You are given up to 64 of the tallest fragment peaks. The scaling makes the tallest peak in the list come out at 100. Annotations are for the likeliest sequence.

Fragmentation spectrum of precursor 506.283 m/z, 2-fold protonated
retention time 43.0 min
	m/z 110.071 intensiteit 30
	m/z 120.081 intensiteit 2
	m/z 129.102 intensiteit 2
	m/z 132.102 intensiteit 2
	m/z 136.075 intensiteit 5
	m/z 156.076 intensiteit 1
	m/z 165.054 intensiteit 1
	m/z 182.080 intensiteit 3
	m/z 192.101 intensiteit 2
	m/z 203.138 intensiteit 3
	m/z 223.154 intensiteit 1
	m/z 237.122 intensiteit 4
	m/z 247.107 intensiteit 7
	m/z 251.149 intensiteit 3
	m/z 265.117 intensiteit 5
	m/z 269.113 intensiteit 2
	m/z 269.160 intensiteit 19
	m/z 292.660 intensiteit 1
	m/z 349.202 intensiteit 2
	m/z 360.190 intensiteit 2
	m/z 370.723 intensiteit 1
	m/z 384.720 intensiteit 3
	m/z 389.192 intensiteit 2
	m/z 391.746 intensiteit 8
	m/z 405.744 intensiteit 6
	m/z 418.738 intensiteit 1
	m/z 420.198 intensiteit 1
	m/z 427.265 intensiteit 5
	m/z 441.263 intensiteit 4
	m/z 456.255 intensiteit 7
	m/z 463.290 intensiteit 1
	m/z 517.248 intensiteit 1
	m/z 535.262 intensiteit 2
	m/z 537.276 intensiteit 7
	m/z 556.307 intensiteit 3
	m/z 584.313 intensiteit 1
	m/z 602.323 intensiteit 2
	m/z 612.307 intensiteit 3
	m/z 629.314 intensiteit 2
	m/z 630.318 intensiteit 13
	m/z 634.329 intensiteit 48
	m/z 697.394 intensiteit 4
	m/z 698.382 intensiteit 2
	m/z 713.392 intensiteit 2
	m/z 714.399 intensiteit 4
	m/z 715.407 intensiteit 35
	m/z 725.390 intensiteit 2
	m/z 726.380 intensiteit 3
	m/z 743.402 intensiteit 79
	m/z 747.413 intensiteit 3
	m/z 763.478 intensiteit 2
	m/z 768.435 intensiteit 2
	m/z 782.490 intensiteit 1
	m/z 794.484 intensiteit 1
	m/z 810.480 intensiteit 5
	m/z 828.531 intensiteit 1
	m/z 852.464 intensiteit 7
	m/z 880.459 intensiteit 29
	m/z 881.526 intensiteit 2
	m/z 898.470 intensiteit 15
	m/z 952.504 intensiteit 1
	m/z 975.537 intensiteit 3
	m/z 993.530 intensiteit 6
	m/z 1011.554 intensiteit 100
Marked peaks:
* 132.102 = y1 +L
* 269.160 = y2 +H
* 556.307 = y5 +SSL
* 456.255 = b4
* 630.318 = b6 +SS
* 743.402 = b7 +L
* 880.459 = b8 +H
* 251.149 = y2-H2O
* 612.307 = b6-H2O
* 725.390 = b7-H2O
* 726.380 = b7-NH3
* 602.323 = a6
* 715.407 = a7
* 852.464 = a8
* 1011.554 = precursor
* 110.071 = immonium H
Call: RLADSSLHL - 0.99
Mods: none; Intensity explained: 64%; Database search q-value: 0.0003; From protein: Mastermind-like protein 1 (MAML1, Q92585); Observed mass: 1010.551 Da; Order taken from the database: R1-D4

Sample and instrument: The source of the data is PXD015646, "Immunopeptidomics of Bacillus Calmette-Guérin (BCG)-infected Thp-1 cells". There was no protease digestion in this experiment. Analysis was carried out on Orbitrap Fusion Lumos.